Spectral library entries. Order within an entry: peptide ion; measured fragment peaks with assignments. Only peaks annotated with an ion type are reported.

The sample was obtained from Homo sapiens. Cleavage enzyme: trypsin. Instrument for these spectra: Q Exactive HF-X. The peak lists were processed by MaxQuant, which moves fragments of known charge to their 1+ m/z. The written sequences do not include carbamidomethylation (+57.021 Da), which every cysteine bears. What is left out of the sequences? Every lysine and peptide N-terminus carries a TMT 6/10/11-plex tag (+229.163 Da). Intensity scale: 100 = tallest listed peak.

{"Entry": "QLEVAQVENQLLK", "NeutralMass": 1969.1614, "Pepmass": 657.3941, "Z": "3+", "MZ": [489.360,376.276,699.425,600.356,770.462,898.521,230.170,602.445,101.071,226.082,471.313,358.229,200.103,844.546,243.109,102.055,870.526,973.593,229.118,1126.632,997.590,730.502,1368.725,201.123,572.361,713.474,956.563,671.430,244.093,299.172,171.113], "intensity": [100.00,94.09,92.63,83.50,74.07,68.85,65.53,40.87,18.91,18.77,17.24,17.03,13.98,13.49,13.42,11.65,8.62,7.97,7.45,7.15,7.05,6.84,5.88,5.82,5.43,4.97,4.64,4.59,4.44,3.59,3.51], "annotation": ["y2","y1","b4","b3","b5","b6","tag ion","y3","imm Q","int(EN-H2O)","b2","b1","int(AQ)","y5","int(NQ)","imm E","a6","y6","int(EV)","b8","b7","y4","b10","int(EV-CO)","a3","y4-NH3","y6-NH3","a4","int(EN)","int(VAQ)","int(VA)"]}
P(correct): 99%